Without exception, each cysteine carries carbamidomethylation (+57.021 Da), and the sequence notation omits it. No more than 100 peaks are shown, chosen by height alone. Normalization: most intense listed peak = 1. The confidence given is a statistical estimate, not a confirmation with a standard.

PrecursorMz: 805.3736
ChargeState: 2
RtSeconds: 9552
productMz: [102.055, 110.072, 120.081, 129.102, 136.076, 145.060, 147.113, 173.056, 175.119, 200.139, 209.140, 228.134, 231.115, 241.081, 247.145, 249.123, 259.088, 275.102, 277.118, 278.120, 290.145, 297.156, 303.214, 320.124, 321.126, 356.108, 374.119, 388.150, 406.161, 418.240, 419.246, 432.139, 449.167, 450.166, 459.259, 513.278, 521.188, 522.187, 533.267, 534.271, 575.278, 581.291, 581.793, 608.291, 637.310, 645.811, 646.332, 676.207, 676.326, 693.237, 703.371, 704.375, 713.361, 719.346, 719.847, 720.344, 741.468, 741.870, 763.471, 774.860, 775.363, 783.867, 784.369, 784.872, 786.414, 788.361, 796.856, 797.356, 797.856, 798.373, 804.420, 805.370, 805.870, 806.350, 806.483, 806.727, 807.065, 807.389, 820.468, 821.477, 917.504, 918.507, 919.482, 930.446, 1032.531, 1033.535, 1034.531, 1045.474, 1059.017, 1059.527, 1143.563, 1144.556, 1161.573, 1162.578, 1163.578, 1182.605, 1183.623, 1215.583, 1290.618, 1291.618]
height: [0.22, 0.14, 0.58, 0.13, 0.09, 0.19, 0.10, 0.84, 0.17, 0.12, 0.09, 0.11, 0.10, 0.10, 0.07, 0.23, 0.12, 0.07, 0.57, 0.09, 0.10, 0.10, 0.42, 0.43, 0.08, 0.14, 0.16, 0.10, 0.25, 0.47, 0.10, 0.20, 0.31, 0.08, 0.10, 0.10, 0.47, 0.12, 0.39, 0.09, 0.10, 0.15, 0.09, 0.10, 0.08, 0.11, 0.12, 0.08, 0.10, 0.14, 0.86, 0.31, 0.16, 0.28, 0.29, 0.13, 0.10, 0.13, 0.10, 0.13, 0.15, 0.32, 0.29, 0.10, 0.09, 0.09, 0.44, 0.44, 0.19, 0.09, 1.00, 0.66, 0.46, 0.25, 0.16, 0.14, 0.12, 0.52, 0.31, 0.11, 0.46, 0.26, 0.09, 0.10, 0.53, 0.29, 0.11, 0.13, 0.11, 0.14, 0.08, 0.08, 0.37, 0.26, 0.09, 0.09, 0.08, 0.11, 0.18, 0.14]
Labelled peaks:
* 147.113 = y1 +K
* 303.214 = y2 +R
* 418.240 = y3 +D
* 533.267 = y4 +D
* 703.371 = y6 +GI
* 917.504 = y8 +LT
* 459.259 = y8(2+)
* 1032.531 = y9 +D
* 1161.573 = y10 +E
* 581.291 = y10(2+)
* 1290.618 = y11 +E
* 645.811 = y11(2+)
* 719.346 = y12(2+) +F
* 173.056 = b1 +(+43.01)-E
* 320.124 = b2 +F
* 449.167 = b3 +E
* 693.237 = b5 +ED
* 129.102 = y1-H2O
* 786.414 = y7-H2O
* 1143.563 = y10-H2O
* 145.060 = a1
* 796.856 = precursor-NH3(2+)
* 805.370 = precursor(2+)
* 249.123 = int(FE-CO)
* 277.118 = int(FE)
* 356.108 = int(EED-H2O)
* 374.119 = int(EED)
* 388.150 = int(FEE-H2O)
* 406.161 = int(FEE)
* 521.188 = int(FEED)
* 102.055 = immonium E
* 120.081 = immonium F
* 278.120 = int(FE) M+1
* 321.126 = b2 M+1
* 419.246 = y3 M+1
* 450.166 = b3 M+1
* 522.187 = int(FEED) M+1
* 534.271 = y4 M+1
* 581.793 = y10(2+) M+1
* 704.375 = y6 M+1
* 719.847 = y12(2+) M+1
* 720.344 = y12(2+) M+2
* 797.356 = precursor-NH3(2+) M+1
* 797.856 = precursor-NH3(2+) M+2
* 805.870 = precursor(2+) M+1
* 918.507 = y8 M+1
* 1033.535 = y9 M+1
* 1034.531 = y9 M+2
* 1162.578 = y10 M+1
* 1163.578 = y10 M+2
* 1291.618 = y11 M+1
Sequence: (+43.01)-EFEEDLTGIDDRK
Confidence: almost certain
Modified residues: carbamylation on the N-terminus | Monoisotopic mass: 1608.7267 Da | Cleavages seen: 10 of 12 | From protein: Retinol-binding protein 1 (RBP1, P09455) | Protein's organism: Homo sapiens | Order not fixed by the main ion series: L6-T7, G8-I9

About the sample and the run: Sampled organism(s): Homo sapiens. Sample details: material: cell line; strain: KURAMOCHI. Digest: trypsin. For these spectra the fragmentation method was HCD.